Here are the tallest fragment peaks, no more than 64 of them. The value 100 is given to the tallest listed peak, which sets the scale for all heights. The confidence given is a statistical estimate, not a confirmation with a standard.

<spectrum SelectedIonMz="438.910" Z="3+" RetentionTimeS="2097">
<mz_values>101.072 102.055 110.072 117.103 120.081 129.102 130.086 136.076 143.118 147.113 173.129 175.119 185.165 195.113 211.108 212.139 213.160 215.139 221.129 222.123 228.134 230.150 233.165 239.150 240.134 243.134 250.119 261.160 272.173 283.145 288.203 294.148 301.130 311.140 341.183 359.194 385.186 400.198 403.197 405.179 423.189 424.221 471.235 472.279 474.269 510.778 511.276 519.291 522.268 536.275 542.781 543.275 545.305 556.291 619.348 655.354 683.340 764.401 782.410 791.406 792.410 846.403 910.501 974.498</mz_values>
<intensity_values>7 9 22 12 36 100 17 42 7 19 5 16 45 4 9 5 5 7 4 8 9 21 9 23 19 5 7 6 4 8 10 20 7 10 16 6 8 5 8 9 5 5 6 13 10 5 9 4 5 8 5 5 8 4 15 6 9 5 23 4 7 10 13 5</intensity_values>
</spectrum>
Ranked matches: {"IVQKYFLEM[Oxidation]K": "99%"}
Elemental formula: C62H99N13O16S; Calculated monoisotopic mass: 1313.7053 Da; Bond coverage: 8 of 9; Order taken from the database: I1-V2
Peak labels: y1 at 147.113, y2 at 294.148, y3 at 423.189, y4 at 536.275, y5 at 683.340, y6 at 846.403, y7 at 974.498, b2 at 213.160, y1-H2O at 129.102, y1-NH3 at 130.086, y2-CH4SO at 230.150, y3-CH4SO at 359.194, y3-H2O at 405.179, y4-CH4SO at 472.279, y5-CH4SO at 619.348, y6-CH4SO at 782.410, y7-CH4SO at 910.501, y8-H2O 2+ at 542.781, y8-NH3 2+ at 543.275, a2 at 185.165, int(YFL) at 424.221, int(VQKY) at 519.291, immonium Q at 101.072, immonium E at 102.055, immonium F at 120.081, immonium Y at 136.076

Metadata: Origin (species): Homo sapiens. Recorded for this sample: material: primary fibroblasts; treatment: interleukin 1-beta; extract: cytoplasmic fraction; method: Q Exactive, data-dependent, label-free. For digestion, trypsin was used. Fragmentation method: HCD.